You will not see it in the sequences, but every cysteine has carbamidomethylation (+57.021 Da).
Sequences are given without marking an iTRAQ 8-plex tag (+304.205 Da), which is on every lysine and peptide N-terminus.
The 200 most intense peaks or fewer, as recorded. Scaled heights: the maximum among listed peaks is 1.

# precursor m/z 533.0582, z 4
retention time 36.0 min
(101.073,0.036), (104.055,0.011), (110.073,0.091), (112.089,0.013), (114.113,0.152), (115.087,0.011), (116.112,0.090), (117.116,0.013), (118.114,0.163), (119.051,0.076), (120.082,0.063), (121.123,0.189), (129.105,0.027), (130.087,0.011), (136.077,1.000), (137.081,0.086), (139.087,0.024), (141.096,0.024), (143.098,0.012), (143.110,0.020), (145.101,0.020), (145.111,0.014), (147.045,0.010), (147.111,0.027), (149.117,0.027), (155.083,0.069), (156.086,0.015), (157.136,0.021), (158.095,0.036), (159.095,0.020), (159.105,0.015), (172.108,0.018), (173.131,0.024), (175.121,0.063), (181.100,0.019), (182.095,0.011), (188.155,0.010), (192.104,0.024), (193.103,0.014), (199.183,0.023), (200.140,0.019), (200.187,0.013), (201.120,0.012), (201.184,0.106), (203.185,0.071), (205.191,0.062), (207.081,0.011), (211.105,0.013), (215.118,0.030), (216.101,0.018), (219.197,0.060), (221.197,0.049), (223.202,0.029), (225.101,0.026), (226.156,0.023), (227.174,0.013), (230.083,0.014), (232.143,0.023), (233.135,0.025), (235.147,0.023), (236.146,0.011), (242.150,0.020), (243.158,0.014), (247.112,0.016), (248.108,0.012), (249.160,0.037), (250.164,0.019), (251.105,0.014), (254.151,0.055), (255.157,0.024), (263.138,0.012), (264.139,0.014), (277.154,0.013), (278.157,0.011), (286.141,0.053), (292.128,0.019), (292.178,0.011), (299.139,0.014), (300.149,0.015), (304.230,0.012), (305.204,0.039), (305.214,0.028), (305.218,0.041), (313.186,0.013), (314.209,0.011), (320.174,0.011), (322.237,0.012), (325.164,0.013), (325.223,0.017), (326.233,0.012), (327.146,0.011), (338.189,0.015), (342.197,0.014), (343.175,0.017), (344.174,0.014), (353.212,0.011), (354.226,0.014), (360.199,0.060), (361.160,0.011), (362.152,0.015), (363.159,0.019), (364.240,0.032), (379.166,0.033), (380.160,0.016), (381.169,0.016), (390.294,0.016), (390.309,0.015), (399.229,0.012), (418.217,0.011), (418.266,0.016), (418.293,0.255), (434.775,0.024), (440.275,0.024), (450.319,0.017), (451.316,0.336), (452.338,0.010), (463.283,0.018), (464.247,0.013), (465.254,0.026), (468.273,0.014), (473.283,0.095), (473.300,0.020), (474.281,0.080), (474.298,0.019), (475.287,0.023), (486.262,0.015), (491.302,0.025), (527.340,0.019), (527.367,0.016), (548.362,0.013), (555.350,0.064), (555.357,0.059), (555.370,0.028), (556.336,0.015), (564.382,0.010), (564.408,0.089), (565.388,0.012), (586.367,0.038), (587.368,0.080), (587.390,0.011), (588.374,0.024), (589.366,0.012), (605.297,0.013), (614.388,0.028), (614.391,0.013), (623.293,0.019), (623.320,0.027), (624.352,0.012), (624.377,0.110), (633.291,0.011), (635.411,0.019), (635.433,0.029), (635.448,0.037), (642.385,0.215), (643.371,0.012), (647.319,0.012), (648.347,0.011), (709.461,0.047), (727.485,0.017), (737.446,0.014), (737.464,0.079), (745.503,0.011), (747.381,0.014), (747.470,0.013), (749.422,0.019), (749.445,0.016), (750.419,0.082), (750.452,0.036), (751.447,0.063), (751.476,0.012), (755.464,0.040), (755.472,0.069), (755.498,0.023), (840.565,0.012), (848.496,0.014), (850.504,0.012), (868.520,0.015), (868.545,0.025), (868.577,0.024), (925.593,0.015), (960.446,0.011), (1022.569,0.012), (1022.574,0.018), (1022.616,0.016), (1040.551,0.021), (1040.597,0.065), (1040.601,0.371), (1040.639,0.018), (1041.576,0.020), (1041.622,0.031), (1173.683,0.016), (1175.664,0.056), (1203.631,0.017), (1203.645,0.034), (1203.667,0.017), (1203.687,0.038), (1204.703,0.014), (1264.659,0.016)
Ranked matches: {"LHSLLGDYYQAIK": "secure, 99%"}
Mods: only the fixed ones
Theoretical neutral mass: 2128.2142 Da
Explained intensity: 46%
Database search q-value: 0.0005
Organism: Felis catus
Ion assignments: 451.32 -> y1, 564.41 -> y2, 635.43 -> y3, 418.29 -> b1, 555.36 -> b2, 642.39 -> b3, 755.47 -> b4, 868.55 -> b5, 434.78 -> b5²⁺, 463.28 -> b6²⁺, 1040.60 -> b7, 1203.67 -> b8, 624.38 -> b3-H2O, 737.46 -> b4-H2O, 1022.57 -> b7-H2O, 390.29 -> a1, 527.37 -> a2, 614.39 -> a3, 1175.66 -> a8, 227.17 -> internal LL, 286.14 -> internal LGD, 292.13 -> internal YQ, 313.19 -> internal QAI, 314.21 -> internal SLL, 110.07 -> H immonium, 136.08 -> Y immonium, 114.11 -> reporter ion, 116.11 -> reporter ion, 117.12 -> reporter ion, 118.11 -> reporter ion, 137.08 -> Y immonium isotope

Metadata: Sample organism: Felis catus. Experimental condition: time: 7 days post-infection. Peptides were produced with trypsin as the protease. Tandem mass spectra were obtained on TripleTOF 5600.